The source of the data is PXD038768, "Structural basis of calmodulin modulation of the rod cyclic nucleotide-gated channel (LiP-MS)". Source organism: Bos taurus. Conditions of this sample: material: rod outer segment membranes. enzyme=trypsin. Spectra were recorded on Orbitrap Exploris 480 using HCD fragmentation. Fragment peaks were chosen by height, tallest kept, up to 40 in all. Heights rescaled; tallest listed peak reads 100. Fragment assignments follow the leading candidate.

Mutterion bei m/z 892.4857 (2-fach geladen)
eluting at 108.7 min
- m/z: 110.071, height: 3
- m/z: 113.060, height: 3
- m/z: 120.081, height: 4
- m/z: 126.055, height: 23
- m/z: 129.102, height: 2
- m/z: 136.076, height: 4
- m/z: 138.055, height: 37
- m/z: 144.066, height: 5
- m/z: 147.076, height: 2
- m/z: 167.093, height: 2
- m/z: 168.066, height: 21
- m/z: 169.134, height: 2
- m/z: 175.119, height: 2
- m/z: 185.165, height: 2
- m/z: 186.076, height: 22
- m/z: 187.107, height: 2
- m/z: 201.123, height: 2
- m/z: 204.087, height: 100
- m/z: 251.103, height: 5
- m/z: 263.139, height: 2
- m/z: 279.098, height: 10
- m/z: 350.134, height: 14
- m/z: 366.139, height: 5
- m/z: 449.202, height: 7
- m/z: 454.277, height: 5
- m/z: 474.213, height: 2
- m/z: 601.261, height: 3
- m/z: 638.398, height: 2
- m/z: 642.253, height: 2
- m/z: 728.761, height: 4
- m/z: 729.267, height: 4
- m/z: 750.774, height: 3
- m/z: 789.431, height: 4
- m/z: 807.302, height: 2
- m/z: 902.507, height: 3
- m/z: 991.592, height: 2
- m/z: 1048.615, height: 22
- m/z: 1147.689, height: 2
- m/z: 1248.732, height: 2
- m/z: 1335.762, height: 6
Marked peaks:
* 454.277 = y3
* 638.398 = y5
* 1048.615 = y9
* 1147.689 = y10
* 1248.732 = y11
* 1335.762 = y12
* 279.098 = b2
* 350.134 = b3
* 449.202 = b4
* 129.102 = y1-H2O
* 251.103 = a2
* 110.071 = imm H
* 136.076 = imm Y
Assignment: DYAVSTVPVVDALH(+57.02)LK (leaning, 70%) or another sequence or form (doubtful, 30%)